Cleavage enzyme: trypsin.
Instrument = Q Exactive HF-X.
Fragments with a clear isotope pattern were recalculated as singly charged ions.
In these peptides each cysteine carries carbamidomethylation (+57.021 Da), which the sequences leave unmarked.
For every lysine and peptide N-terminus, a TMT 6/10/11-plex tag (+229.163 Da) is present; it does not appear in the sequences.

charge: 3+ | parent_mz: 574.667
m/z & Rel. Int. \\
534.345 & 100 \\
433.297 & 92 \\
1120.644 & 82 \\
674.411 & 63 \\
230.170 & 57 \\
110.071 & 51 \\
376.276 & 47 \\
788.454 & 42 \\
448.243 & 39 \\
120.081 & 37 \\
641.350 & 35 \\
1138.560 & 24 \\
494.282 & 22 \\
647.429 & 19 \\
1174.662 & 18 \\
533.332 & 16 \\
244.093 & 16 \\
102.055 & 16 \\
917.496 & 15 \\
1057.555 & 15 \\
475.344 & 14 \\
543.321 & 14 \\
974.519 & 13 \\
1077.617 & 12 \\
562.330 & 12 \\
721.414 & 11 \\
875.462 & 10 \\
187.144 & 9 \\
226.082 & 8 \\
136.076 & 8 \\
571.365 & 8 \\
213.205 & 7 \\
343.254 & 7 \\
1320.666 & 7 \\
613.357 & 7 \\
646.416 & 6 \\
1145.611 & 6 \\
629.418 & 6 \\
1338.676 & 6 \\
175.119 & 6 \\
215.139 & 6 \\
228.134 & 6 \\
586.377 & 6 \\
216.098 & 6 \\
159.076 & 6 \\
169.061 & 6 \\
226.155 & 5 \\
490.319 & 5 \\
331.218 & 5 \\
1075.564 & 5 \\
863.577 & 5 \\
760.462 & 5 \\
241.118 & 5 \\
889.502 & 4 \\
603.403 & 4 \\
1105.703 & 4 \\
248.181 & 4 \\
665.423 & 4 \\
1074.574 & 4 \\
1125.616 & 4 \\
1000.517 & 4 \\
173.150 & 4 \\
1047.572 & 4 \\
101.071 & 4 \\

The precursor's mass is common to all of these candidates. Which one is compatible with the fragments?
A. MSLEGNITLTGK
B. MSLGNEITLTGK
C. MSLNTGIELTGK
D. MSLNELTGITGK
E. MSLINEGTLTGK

E

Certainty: 99%
Peak annotations: 376.276 -> y(1), 433.297 -> y(2), 534.345 -> y(3), 647.429 -> y(4), 448.243 -> b(2), 674.411 -> b(4), 788.454 -> b(5), 917.496 -> b(6), 974.519 -> b(7), 1075.564 -> b(8), 629.418 -> y(4)-H2O, 543.321 -> b(3)-H2O, 1057.555 -> b(8)-H2O, 533.332 -> a(3), 646.416 -> a(4), 760.462 -> a(5), 889.502 -> a(6), 1047.572 -> a(8), 159.076 -> int. GT, 187.144 -> int. TL-CO, 215.139 -> int. TL, 216.098 -> int. NE-CO, 226.082 -> int. NE-H2O, 228.134 -> int. IN, 244.093 -> int. NE, 102.055 -> imm E, 230.170 -> intact tag